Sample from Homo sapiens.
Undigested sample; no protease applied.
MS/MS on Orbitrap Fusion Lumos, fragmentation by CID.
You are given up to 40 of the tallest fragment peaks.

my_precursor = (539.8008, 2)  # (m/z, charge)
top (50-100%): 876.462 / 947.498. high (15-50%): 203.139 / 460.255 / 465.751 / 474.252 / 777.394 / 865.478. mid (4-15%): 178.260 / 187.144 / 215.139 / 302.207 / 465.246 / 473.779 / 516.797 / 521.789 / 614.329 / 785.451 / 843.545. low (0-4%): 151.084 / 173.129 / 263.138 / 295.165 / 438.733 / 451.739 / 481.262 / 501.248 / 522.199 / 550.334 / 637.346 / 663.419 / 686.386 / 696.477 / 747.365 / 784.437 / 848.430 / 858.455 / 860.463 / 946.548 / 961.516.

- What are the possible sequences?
  SLYHIYVAL
Estimated probability: 0.99

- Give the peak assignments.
  173.129 a2 | 203.139 y2 | 263.138 int YV | 302.207 y3 | 438.733 b7^2 | 465.246 b8-H2O^2 | 465.751 b8-H2O^2 iso1 | 474.252 b8^2 | 501.248 b4 | 614.329 b5 | 777.394 b6 | 858.455 b7-H2O | 876.462 b7 | 947.498 b8
Looks chimeric with: TLSDLRVYL/2 at m/z 540.31, with 215.139 b2 | 295.165 y2 | 550.334 y4 | 663.419 y5 | 686.386 b6 | 785.451 b7 | 865.478 y7